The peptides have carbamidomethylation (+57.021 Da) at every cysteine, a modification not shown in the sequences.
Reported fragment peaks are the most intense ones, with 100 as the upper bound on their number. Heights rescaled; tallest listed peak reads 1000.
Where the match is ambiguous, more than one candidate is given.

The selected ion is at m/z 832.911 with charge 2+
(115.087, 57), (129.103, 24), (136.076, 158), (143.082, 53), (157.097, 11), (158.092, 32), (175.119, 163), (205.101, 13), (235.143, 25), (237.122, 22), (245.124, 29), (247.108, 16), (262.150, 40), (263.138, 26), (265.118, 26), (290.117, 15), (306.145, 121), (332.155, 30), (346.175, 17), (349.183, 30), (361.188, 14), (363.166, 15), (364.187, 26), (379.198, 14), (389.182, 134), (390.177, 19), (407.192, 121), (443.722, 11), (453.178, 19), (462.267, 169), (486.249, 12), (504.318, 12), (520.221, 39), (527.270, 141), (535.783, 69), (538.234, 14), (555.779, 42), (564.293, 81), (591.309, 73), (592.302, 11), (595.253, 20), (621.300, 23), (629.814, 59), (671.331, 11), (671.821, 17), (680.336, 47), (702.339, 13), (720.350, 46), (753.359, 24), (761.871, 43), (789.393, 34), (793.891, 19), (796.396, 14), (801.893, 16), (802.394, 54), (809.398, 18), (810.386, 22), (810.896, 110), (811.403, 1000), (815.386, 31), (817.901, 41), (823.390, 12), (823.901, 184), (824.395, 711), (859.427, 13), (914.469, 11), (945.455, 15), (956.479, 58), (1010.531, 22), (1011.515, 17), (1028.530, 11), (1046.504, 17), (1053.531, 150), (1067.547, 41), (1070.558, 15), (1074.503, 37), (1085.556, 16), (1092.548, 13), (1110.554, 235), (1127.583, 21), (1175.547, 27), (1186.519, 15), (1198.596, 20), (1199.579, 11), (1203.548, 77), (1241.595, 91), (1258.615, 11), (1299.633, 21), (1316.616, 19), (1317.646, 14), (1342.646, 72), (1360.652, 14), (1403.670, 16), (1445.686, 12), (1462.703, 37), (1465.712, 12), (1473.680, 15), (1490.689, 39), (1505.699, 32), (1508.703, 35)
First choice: (+43.01)-VYTMGPPREELSSR, 85%; or another sequence or form, 15%
PTMs: carbamylation on the N-terminus | Formula: C70H113N21O24S | Calculated monoisotopic mass: 1663.7988 Da | Bond coverage: 11 of 13 | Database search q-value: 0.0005 | Neutral mass: 1663.807 Da | Stretches of unproven order: P6-R8
Annotation: 115.09 a1; 136.08 imm Y; 143.08 b1; 158.09 y1-NH3; 175.12 y1; 237.12 internal YT-CO; 245.12 y2-NH3; 247.11 internal YT-H2O; 262.15 y2; 265.12 internal YT; 290.12 internal TMG; 306.15 b2; 332.16 y3-NH3; 349.18 y3; 379.20 a3; 389.18 b3-H2O; 407.19 b3; 453.18 internal YTMG; 462.27 y4; 520.22 b4-H2O; 527.27 y9-NH3^2+; 535.78 y9^2+; 538.23 b4; 555.78 y10-NH3^2+; 564.29 y10^2+; 591.31 y5; 595.25 b5; 621.30 y11-NH3^2+; 629.81 y11^2+; 671.33 y12-H2O^2+; 671.82 y12-NH3^2+; 680.34 y12^2+; 702.34 b12^2+; 720.35 y6; 753.36 y13-NH3^2+; 761.87 y13^2+; 823.90 prec-H2O^2+; 824.40 prec-NH3^2+; 859.43 y7-NH3; 945.46 b8; 956.48 y8-NH3; 1046.50 a9; 1053.53 y9-NH3; 1070.56 y9; 1074.50 b9; 1110.55 y10-NH3; 1127.58 y10; 1175.55 a10; 1186.52 b10-NH3; 1203.55 b10; 1241.60 y11-NH3; 1258.62 y11; 1316.62 b11; 1342.65 y12-NH3; 1403.67 b12; 1462.70 a13; 1473.68 b13-NH3; 1490.69 b13; 1505.70 y13-NH3

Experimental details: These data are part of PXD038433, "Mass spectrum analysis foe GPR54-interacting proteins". Sampled organism(s): Mus musculus. The study asks how the GPCR Gpr54, activated by kisspeptin-10 (Kp-10), controls Src kinase activity in osteoclasts. Gpr54 was immunoprecipitated from RAW264.7 macrophage lysates with or without 20 minutes of Kp-10 treatment, and co-precipitated proteins, especially phosphatases, were identified by label-free mass spectrometry. The sample: strain: RAW264.7; material: macrophage cell line whole-cell lysate; time: 20 minutes; extract: anti-Gpr54 immunoprecipitation, on-bead tryptic digest. Enzymatic digestion was performed using trypsin. Setup: Q Exactive, HCD.